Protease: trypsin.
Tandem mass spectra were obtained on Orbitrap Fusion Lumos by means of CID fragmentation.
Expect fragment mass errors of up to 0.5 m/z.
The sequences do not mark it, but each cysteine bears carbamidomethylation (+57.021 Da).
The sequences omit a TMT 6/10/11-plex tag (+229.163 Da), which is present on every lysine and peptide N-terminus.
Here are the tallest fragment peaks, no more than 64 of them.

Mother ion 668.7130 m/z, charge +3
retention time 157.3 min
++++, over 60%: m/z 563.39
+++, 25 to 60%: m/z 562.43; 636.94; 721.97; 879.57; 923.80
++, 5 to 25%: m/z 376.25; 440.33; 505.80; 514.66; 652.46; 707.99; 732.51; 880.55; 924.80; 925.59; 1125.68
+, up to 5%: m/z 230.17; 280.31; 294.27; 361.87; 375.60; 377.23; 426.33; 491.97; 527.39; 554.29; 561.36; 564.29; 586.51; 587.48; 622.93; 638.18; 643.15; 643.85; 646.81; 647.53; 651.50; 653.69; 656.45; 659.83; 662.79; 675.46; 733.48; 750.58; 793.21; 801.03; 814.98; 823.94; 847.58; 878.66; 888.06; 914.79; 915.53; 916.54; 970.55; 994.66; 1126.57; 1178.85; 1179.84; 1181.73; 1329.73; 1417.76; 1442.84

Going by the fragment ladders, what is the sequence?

The precursor ion at m/z 668.7130 carries charge 3+, so its neutral mass is 2003.117 Da.

y series | from C-terminus | start H2O + H+ (19.018):
y1 376.25: +357.23 = K(+229.16)
y2 562.43: +186.18 = W
y3 675.46: +113.03 = L/I
y4 732.51: +57.05 = G
y6 994.66: +262.15 = a gap that could be D + F, or D + M(+15.99), or M + M, or V + Y
y(n) 1417.76: +423.10 = an open gap
Step from the last y ion to MH+: 586.36 = K(+229.16) with the terminal +229.16

b ions read from the N-terminal end; the starting point is a proton (1.007):
b1 587.48: +586.47 = K(+229.16) with the terminal +229.16
b2 750.58: +163.10 = Y
b(n) 1329.73: +579.15 = an open gap
b(n) 1442.84: +113.11 = L/I
Mass difference, last b ion to MH+ minus H2O: 543.27 = a gap that could be K(+229.16) + W

Given the precursor mass, the b ion at 750.58 and the y ion at 994.66 break bonds that are 259.89 apart: a gap that could be E + M, or F + L/I, or L/I + M(+15.99), or P + Y

These steps get as far as KY[gap 259.89][gap 262.15]GLWK, leaving the gaps open. L stands for leucine or isoleucine, which have the same mass.

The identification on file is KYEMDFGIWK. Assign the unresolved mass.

259.89: EM, 260.083 by calculation
262.15: DF, 262.095 by calculation
The peptide's calculated mass is 2003.116 Da.

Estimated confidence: 99%
Fragment matches:
376.25 y1
562.43 y2
675.46 y3
732.51 y4
994.66 y6
1417.76 y9
587.48 b1
750.58 b2
505.80 b4++
636.94 b6++
1329.73 b7
1442.84 b8
721.97 b8++
814.98 b9++
440.33 y5++ or b3++
563.39 y7++ or b5++
879.57 y5 or b3
662.79 parent-H2O+++
377.23 y1 isotope